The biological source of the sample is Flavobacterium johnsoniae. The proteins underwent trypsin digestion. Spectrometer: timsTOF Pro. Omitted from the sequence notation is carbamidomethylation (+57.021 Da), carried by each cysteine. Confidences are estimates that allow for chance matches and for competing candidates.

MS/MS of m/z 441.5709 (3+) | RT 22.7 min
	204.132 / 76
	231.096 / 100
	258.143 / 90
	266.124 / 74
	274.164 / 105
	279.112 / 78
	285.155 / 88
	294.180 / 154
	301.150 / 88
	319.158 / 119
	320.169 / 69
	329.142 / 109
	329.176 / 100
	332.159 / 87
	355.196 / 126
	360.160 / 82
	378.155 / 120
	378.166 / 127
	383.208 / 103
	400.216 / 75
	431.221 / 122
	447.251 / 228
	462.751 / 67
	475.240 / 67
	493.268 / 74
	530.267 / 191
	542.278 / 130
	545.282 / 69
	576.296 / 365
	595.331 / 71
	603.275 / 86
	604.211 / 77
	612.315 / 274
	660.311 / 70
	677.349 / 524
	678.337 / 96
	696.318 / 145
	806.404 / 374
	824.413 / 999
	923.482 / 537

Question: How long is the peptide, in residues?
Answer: A total of 13 residues.

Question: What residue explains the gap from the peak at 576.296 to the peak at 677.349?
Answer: Observed difference: 101.053. Matching residue: threonine (T). Residue mass: 101.048.

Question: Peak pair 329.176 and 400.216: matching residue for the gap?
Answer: That is a gap of 71.040, so it matches alanine (A) (residue mass 71.037).

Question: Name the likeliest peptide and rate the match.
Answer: VAGTAVFTEKN[Deamidated]GK
ID confidence: 98%
Lower-ranked matches: none

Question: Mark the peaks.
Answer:
204.132 y2
231.096 TE internal
258.143 EK internal
301.150 y3-H2O
319.158 y3
329.176 b4
378.166 FTE internal
400.216 b5
447.251 y4
576.296 y5
612.315 y12++
660.311 y6-NH3
677.349 y6
806.404 y7-H2O
824.413 y7
923.482 y8

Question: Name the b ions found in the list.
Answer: b4 and b5.

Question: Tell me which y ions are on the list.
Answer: y2, y3, y4, y5, y6, y7, y8 and y12.